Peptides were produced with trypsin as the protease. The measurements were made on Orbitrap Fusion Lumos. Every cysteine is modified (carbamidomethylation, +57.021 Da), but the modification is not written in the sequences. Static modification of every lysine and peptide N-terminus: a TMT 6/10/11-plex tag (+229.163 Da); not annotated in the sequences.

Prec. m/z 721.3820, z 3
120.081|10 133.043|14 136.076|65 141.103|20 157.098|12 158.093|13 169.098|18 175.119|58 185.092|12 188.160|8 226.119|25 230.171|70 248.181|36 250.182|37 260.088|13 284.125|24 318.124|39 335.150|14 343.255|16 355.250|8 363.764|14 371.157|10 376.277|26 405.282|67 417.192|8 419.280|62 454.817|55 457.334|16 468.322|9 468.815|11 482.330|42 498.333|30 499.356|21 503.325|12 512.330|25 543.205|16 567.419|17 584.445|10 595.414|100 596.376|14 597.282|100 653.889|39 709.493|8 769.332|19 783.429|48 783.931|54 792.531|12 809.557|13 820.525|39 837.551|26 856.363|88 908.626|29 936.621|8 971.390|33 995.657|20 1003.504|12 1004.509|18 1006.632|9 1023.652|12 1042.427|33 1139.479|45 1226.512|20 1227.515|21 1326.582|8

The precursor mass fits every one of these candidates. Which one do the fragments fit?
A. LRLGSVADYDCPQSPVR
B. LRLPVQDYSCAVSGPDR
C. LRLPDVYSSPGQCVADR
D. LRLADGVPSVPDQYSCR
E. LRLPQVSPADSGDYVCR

Answer: E
Matched b and y ions: 4 for A, 9 for B, 6 for C, 5 for D and 23 for E.

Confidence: secure
What each peak is:
133.043 → C(cam) immonium
136.076 → Y immonium
141.103 → internal-PA-CO
157.098 → internal-SP-CO
158.093 → y1-NH3
169.098 → internal-PA
175.119 → y1
185.092 → internal-SP
226.119 → internal-PQ
230.171 → tag ion
250.182 → b2^2
260.088 → internal-DSG
284.125 → internal-PAD
318.124 → y2-NH3
335.150 → y2
343.255 → b1
355.250 → b4^2
371.157 → internal-SPAD
417.192 → y3-NH3
419.280 → b5^2
468.815 → b6^2
482.330 → b2-NH3
499.356 → b2
503.325 → b7-H2O^2
512.330 → b7^2
543.205 → internal-PADSGD
584.445 → a3
595.414 → b3-NH3
596.376 → b9^2
597.282 → y4
653.889 → b10^2
709.493 → b4
769.332 → y6
783.429 → b13^2
783.931 → b13^2 13C
809.557 → a5
820.525 → b5-NH3
837.551 → b5
856.363 → y7
908.626 → a6
936.621 → b6
971.390 → y8
995.657 → a7
1006.632 → b7-NH3
1023.652 → b7
1042.427 → y9
1139.479 → y10
1226.512 → y11
1227.515 → y11 13C